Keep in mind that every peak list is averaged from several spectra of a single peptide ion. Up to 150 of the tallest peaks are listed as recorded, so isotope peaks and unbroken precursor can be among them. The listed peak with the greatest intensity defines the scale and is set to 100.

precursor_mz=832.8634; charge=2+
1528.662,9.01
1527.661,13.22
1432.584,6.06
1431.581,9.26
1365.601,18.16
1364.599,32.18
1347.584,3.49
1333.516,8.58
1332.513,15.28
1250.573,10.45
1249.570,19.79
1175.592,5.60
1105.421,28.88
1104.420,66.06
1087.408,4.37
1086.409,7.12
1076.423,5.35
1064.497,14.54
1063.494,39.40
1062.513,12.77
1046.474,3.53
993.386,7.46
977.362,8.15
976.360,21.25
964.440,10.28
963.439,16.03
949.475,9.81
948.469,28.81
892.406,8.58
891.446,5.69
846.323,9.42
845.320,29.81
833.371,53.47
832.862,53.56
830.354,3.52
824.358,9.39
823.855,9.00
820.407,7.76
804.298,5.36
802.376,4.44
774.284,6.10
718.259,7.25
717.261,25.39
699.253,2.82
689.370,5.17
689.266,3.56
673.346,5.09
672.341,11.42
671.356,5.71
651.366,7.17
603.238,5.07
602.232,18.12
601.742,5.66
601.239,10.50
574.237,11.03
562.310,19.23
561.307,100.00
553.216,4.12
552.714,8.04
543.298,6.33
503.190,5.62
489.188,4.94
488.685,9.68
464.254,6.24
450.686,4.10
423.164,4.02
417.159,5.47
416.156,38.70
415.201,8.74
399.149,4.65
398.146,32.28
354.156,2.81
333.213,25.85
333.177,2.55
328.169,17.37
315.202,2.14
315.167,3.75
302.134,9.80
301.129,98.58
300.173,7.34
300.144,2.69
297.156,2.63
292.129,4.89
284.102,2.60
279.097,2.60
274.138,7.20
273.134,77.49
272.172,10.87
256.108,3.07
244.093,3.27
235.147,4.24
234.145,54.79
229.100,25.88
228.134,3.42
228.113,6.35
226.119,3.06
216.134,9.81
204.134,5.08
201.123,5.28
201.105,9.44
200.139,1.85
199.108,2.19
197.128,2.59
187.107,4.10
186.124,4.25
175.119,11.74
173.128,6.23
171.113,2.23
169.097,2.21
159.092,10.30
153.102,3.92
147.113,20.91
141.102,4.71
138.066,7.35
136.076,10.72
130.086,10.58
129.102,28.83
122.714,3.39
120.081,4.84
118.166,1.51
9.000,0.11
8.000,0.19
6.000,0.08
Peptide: HYDWN[+0.9840]GAMQPMVSK
Certainty: 99%
Elemental formula: C73H105N19O22S2 | Calculated monoisotopic mass: 1663.7123 Da | Bonds covered: 13 of 13 | Source protein: Penicillin-binding protein activator LpoB (lpoB, P0AB38) | Position in protein: 77-90 | Protein's organism: Escherichia coli
Fragment ions: 147.11 y1+, 234.15 y2+, 333.21 y3+, 464.25 y4+, 561.31 y5+, 689.37 y6+, 820.41 y7+, 891.45 y8+, 948.47 y9+, 1063.49 y10+, 1249.57 y11+, 1364.60 y12+, 1527.66 y13+, 301.13 b2+, 416.16 b3+, 602.23 b4+, 717.26 b5+, 774.28 b6+, 845.32 b7+, 423.16 b7++, 976.36 b8+, 488.69 b8++, 1104.42 b9+, 552.71 b9++, 601.24 b10++, 1332.51 b11+, 1431.58 b12+, 129.10 y1-H2O+, 130.09 y1-NH3+, 216.13 y2-H2O+, 315.20 y3-H2O+, 543.30 y5-H2O+, 671.36 y6-H2O+, 672.34 y6-NH3+, 1046.47 y10-NH3+, 398.15 b3-H2O+, 699.25 b5-H2O+, 1086.41 b9-H2O+, 273.13 a2+, 574.24 a4+, 689.27 a5+, 1076.42 a9+, 823.86 precursor-H2O++, 832.86 precursor++, 169.10 int(VS-H2O), 187.11 int(VS), 201.11 int(PM-CO), 226.12 int(QP), 229.10 int(PM), 244.09 int(N[+0.9840]GA), 279.10 int(YD), 328.17 int(PMV), 415.20 int(PMVS), 136.08 imm. Y, 159.09 imm. W, 235.15 y2+ 13C, 274.14 a2+ 13C, 302.13 b2+ 13C, 399.15 b3-H2O+ 13C, 417.16 b3+ 13C, 489.19 b8++ 13C, 553.22 b9++ 13C, 562.31 y5+ 13C, 601.74 b10++ 13C, 603.24 b4+ 13C, 673.35 y6-NH3+ 13C, 718.26 b5+ 13C, 824.36 precursor-H2O++ 13C, 833.37 precursor++ 13C, 846.32 b7+ 13C, 949.48 y9+ 13C, 977.36 b8+ 13C, 1064.50 y10+ 13C, 1087.41 b9-H2O+ 13C, 1105.42 b9+ 13C, 1250.57 y11+ 13C, 1333.52 b11+ 13C, 1365.60 y12+ 13C, 1432.58 b12+ 13C, 1528.66 y13+ 13C

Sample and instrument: Sample source (organism): Escherichia coli. Fragmentation method: HCD.